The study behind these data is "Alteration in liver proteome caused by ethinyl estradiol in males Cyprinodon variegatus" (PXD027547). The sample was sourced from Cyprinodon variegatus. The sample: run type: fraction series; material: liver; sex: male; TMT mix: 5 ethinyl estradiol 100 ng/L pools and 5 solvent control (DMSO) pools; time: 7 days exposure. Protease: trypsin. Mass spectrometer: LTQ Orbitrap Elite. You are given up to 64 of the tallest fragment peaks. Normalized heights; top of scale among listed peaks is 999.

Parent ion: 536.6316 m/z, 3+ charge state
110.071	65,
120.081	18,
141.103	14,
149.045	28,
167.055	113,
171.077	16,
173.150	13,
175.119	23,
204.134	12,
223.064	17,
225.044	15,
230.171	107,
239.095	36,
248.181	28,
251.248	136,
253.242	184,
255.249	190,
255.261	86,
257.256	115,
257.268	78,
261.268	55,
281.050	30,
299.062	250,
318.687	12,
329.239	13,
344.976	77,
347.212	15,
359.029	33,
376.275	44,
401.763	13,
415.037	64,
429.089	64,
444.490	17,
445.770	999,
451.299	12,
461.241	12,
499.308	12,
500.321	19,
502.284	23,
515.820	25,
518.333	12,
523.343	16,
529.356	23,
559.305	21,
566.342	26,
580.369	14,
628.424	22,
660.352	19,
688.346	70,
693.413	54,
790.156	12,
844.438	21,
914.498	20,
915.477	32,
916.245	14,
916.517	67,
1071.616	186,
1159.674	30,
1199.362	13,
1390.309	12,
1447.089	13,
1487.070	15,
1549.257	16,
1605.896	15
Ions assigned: y1 (376.275), y2 (523.343), y3 (580.369), y4 (693.413), y4^2 (347.212), b3 (502.284), b4 (559.305), b5 (688.346), b7 (844.438), b8 (915.477), a5 (660.352), Imm-F (120.081), tag ion (230.171)
Leading candidate: [TMT6plex]-GNTGEVGAP[Oxidation]GFK[TMT6plex] (tentative)